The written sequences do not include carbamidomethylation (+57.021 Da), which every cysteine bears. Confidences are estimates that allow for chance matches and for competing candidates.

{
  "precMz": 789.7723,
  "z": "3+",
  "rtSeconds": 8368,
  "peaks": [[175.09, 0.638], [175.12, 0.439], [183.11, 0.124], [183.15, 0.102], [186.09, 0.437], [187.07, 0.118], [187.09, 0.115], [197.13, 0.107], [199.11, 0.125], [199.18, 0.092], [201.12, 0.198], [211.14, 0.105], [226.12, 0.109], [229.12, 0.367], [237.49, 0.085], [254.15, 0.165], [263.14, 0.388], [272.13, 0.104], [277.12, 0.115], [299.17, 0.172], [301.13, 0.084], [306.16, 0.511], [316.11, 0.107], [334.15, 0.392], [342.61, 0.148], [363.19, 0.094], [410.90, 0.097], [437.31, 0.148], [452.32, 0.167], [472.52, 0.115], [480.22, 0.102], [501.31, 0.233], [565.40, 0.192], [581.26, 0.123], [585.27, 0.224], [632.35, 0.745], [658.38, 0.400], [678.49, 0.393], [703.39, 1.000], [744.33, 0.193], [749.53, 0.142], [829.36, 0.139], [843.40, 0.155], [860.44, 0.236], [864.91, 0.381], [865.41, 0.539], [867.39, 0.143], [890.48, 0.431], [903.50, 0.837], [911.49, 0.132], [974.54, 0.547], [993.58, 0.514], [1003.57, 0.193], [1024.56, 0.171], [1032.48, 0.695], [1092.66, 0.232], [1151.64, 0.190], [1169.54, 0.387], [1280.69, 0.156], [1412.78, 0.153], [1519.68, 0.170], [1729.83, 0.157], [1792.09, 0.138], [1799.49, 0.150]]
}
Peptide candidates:
- KPLLIIAEDVDGEALSAMVLNR 99%
Formula: C104H179N27O33S | Calculated monoisotopic mass: 2366.2879 Da | Error: +3.0 ppm | Share of listed intensity explained: 35% | Precursor neutral mass: 2366.295 Da | Residues the ladder does not order: K1-L4, E8-D9, D11-E13, L15-S16, V19-N21
Peak identities: 703.39 y6, 903.50 y8, 632.35 y5, 974.54 y9, 993.58 b9, 175.12 y1, 678.49 b6, 501.31 y4, 1092.66 b10, 565.40 b5, 452.32 b4, 437.31 internal PLLI, 749.53 b7, 316.11 internal AED, 272.13 y2-NH3

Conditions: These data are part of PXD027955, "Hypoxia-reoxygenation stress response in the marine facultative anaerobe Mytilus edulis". The sample was taken from Mytilus edulis. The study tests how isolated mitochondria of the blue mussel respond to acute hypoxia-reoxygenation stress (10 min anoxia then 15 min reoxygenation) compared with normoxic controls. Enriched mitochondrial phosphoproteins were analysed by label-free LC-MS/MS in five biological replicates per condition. Experimental condition: material: digestive gland mitochondria; extract: phosphoprotein enrichment; treatment: hypoxia-reoxygenation (10 min anoxia, 15 min reoxygenation). For digestion, trypsin was used. Spectra from Q Exactive.